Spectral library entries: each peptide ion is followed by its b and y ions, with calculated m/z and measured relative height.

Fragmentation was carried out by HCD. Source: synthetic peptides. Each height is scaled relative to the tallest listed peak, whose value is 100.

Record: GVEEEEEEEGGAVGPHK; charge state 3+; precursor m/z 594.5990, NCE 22
```text
147.113,2 y1
157.097,2 b2
191.116,1 y3 2+
286.140,2 b3
333.190,1 y7 2+
361.701,2 y8 2+
381.224,1 y3
415.182,2 b4
426.222,2 y9 2+
438.246,5 y4
490.743,5 y10 2+
537.314,2 y5
544.225,1 b5
555.265,14 y11 2+
619.786,41 y12 2+
665.373,1 y7
673.268,1 b6
684.307,100 y13 2+
748.829,1 y14 2+
802.310,1 b7
851.437,2 y9
931.353,1 b8
980.480,1 y10
1109.522,1 y11
```

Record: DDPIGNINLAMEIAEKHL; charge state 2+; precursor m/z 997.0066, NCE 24
```text
132.102,3 y1
269.161,6 y2
328.114,16 b3
397.256,4 y3
441.198,4 b4
498.219,6 b5
526.298,3 y4
597.336,8 y5
612.262,4 b6
725.346,12 b7
748.401,5 y13 2+
776.911,15 y14 2+
839.389,6 b8
881.980,100 y16 2+
931.459,11 b17 2+
939.493,20 y17 2+
970.503,7 y8
1041.540,10 y9
1268.667,6 y11
```

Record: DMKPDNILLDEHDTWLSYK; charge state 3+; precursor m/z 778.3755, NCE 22
```text
147.113,3 y1
247.075,2 b2
310.176,4 y2
375.170,5 b3
397.208,4 y3
464.234,1 b8 2+
510.292,2 y4
525.256,3 y8 2+
587.249,2 b5
589.777,10 y9 2+
647.291,3 y10 2+
701.292,2 b6
703.833,4 y11 2+
711.340,5 b12 2+
760.375,7 y12 2+
768.854,5 b13 2+
797.419,4 y6
814.376,4 b7
819.377,2 b14 2+
873.938,5 y14 2+
912.446,6 y7
927.460,3 b8
931.452,2 y15 2+
968.959,3 b16 2+
979.978,100 y16 2+
1012.475,3 b17 2+
1044.026,6 y17 2+
1049.505,4 y8
1155.571,4 b10
1178.548,2 y9
1284.614,2 b11
1293.575,4 y10
1406.659,3 y11
1519.743,1 y12
```

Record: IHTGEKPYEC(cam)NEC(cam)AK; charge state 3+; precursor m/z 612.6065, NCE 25
```text
147.113,2 y1
218.150,1 y2
251.150,37 b2
352.198,5 b3
378.181,2 y3
382.208,1 b7 2+
391.152,1 y6 2+
409.219,1 b4
463.740,1 b8 2+
507.223,1 y4
528.261,1 b9 2+
538.262,1 b5
585.731,6 y9 2+
608.277,1 b10 2+
621.266,1 y5
649.779,4 y10 2+
665.298,1 b11 2+
666.357,1 b6
714.300,1 y11 2+
729.820,1 b12 2+
742.811,17 y12 2+
781.297,4 y6
793.335,100 y13 2+
809.835,1 b13 2+
845.353,1 b14 2+
861.864,3 y14 2+
910.339,3 y7
1073.403,1 y8
1170.455,8 y9
```

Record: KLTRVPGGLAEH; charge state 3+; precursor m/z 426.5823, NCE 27
```text
156.077,54 y1
242.186,2 b2
250.171,1 b4 2+
285.119,5 y2
299.705,2 b5 2+
340.672,9 y7 2+
348.232,1 b6 2+
356.156,5 y3
376.742,1 b7 2+
390.206,1 y8 2+
405.253,1 b8 2+
461.795,5 b9 2+
468.257,2 y9 2+
469.241,1 y4
497.314,9 b10 2+
499.335,1 b4
518.780,69 y10 2+
526.262,2 y5
561.835,13 b11 2+
575.322,100 y11 2+
583.283,5 y6
598.404,2 b5
680.336,6 y7
779.405,1 y8
809.499,1 b8
922.583,1 b9
993.620,1 b10
```

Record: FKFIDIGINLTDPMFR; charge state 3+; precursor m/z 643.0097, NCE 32
```text
175.119,4 y1
275.644,11 y4 2+
276.171,8 b2
322.187,3 y2
333.157,1 y5 2+
411.231,1 b7 2+
423.239,4 b3
440.223,1 y7 2+
453.228,4 y3
467.773,1 b8 2+
524.795,2 b9 2+
536.323,4 b4
550.281,100 y4
581.337,2 b10 2+
651.350,7 b5
665.308,21 y5
764.434,6 b6
766.355,37 y6
821.456,19 b7
826.429,1 y14 2+
879.439,10 y7
934.540,7 b8
993.482,14 y8
1048.583,11 b9
1161.667,1 b10
1163.588,1 y10
```

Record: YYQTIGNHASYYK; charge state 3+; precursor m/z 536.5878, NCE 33
```text
147.113,100 y1
310.176,79 y2
327.134,51 b2
384.687,24 y6 2+
441.709,13 y7 2+
455.193,10 b3
470.220,85 y8 2+
473.239,23 y3
526.762,55 y9 2+
556.240,4 b4
560.271,54 y4
577.285,83 y10 2+
631.309,57 y5
641.315,25 y11 2+
722.846,20 y12 2+
726.346,3 b6
768.367,33 y6
882.410,13 y7
939.432,94 y8
1052.516,37 y9
1153.564,36 y10
1298.580,2 b11
```

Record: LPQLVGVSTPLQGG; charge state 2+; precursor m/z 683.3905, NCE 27
```text
133.061,5 y2
211.144,17 b2
261.119,42 y3
339.203,100 b3
374.203,3 y4
452.287,16 b4
471.256,72 y5
551.355,36 b5
572.304,10 y6
608.377,12 b6
659.336,9 y7
707.445,50 b7
794.477,9 b8
815.426,8 y9
895.525,40 b9
914.494,3 y10
992.578,3 b10
1105.662,33 b11
```